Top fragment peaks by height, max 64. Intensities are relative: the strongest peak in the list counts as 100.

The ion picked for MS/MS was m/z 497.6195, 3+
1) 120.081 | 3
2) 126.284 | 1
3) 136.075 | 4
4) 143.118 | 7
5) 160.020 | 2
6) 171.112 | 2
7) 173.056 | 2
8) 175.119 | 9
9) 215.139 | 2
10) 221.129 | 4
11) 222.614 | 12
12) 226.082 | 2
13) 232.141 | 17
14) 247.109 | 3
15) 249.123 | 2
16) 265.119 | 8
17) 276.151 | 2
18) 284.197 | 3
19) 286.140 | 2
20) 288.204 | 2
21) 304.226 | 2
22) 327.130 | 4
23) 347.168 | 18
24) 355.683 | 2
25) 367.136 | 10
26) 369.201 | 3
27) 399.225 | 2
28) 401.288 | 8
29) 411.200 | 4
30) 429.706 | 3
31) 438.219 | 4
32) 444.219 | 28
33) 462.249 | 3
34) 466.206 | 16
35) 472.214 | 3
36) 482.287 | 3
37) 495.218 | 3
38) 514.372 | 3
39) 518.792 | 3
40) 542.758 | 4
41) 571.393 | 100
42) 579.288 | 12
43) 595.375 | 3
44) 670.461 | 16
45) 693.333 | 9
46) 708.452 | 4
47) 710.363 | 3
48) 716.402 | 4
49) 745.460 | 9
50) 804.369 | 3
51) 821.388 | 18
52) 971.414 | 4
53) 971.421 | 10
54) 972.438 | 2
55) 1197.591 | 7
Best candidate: DNHVINQVGILLR, probability 99%
Modified residues: none; Calculated mass: 1489.8365 Da; Precursor error: +0.1 ppm; Share of listed intensity explained: 57%; Bond coverage: 10 of 12; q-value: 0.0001; Measured neutral mass: 1489.837 Da; Order taken from the database: D1-H3
Marked peaks:
- 143.118: internal-GI-CO
- 171.112: internal-GI
- 175.119: y1
- 284.197: internal-GIL
- 288.204: y2
- 347.168: b6^2+
- 367.136: b3
- 401.288: y3
- 411.200: b7^2+
- 466.206: b4
- 514.372: y4
- 571.393: y5
- 579.288: b5
- 670.461: y6
- 693.333: b6
- 804.369: b7-NH3
- 821.388: b7

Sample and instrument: Organisms in this study: Spodoptera frugiperda and Trichoplusia ni. The sample: strain: High Five; material: cells; extract: tryptic peptides, high pH reversed-phase prefractionated; method: MaxQuant Andromeda peak list, HCD FTMS. Peptides were produced with trypsin as the protease. These are deconvoluted peaks, so an ion of higher charge, the precursor included, can appear at its 1+ m/z.